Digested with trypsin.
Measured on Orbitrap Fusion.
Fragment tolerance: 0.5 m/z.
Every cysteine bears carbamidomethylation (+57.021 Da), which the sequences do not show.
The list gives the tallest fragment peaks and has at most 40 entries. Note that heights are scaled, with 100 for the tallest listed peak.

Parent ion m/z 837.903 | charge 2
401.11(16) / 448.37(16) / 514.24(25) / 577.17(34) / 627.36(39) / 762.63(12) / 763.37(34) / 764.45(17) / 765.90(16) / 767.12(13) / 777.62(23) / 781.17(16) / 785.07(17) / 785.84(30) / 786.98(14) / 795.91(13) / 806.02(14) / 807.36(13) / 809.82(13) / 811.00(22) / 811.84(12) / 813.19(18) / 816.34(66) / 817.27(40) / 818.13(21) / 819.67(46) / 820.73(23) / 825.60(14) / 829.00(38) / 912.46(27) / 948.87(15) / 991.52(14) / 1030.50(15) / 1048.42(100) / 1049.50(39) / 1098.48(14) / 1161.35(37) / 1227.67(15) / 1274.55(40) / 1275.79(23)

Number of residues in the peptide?
Number of residues: 15.

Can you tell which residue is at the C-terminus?
R, that is, arginine.

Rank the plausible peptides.
  DDAVLIGEVWEDASR (near certain, 99%)

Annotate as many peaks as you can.
401.11 b4; 448.37 y4; 514.24 b5; 577.17 y5; 627.36 b6; 763.37 y6; 764.45 y6 isotope; 813.19 b8; 829.00 precursor-H2O++; 912.46 b9; 991.52 y8; 1030.50 y9-H2O; 1048.42 y9; 1049.50 y9 isotope; 1098.48 b10; 1161.35 y10; 1227.67 b11; 1274.55 y11